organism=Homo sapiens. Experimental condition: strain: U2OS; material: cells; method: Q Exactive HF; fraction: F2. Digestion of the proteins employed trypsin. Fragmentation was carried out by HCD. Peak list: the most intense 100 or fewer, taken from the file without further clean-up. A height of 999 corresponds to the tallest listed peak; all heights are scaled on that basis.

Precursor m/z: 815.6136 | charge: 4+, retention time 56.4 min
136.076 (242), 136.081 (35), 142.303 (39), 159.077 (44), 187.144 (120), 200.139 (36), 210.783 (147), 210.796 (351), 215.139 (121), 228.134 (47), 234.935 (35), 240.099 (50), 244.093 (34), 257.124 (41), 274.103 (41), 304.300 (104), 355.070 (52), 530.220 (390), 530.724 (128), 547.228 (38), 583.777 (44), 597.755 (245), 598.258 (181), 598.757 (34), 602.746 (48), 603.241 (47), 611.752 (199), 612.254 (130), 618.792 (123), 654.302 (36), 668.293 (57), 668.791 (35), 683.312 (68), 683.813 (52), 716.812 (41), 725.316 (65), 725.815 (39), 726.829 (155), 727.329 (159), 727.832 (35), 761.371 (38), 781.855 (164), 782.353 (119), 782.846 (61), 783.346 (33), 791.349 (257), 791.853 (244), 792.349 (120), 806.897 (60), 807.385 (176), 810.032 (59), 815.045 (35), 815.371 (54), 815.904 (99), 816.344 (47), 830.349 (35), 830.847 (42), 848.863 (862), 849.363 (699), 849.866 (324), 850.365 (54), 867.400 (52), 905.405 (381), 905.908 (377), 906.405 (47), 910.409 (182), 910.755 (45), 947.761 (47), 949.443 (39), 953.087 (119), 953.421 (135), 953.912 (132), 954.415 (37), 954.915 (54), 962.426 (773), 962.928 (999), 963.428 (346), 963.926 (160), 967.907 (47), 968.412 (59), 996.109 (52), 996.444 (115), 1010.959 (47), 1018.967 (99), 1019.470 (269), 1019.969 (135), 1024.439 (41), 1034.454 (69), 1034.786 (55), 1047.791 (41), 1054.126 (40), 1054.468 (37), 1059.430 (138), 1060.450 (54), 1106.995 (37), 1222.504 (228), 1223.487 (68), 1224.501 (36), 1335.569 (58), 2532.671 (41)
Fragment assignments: y5 761.371, y10 2+ 618.792, y11 2+ +E 683.312, y12 2+ +S 726.829, y13 2+ +E 791.349, y14 2+ +D 848.863, y15 2+ +L 905.405, y16 2+ +N 962.426, y17 2+ +I 1018.967, y23 3+ 953.087, b2 +TG 159.077, b3 +D 274.103, b9 1059.430, b9 2+ 530.220, b10 +Y 1222.504, b10 2+ 611.752, b11 +I 1335.569, b11 2+ 668.293, b12 2+ +N 725.316, b13 2+ +L 781.855, b10-H2O 2+ 602.746, b10-NH3 2+ 603.241, IN-CO internal 200.139, IN internal 228.134, DQ internal 244.093, imm Y 136.076, b9 2+ isotope 530.724, b10 2+ isotope 612.254, b11 2+ isotope 668.791, y11 2+ isotope 683.813, b12 2+ isotope 725.815, y12 2+ isotope 727.329, y12 2+ 2nd isotope 727.832, b13 2+ isotope 782.353, y13 2+ isotope 791.853, y13 2+ 2nd isotope 792.349, y14 2+ isotope 849.363, y14 2+ 2nd isotope 849.866, y14 2+ 3rd isotope 850.365, y15 2+ isotope 905.908, y15 2+ 2nd isotope 906.405, y23 3+ isotope 953.421, y16 2+ isotope 962.928, y16 2+ 2nd isotope 963.428, y16 2+ 3rd isotope 963.926, y17 2+ isotope 1019.470, y17 2+ 2nd isotope 1019.969
Hits:
* TGDQEERQDYINLDESEAAAFDDEWRR isolated at M+1 [fairly confident, 90%]
Molecular formula: C136H200N40O54
Intensity explained: 71%
Cleavages seen: 13 of 26
Species: Homo sapiens
Order taken from the database: T1-G2, E5-D9, A18-D22, D23-R27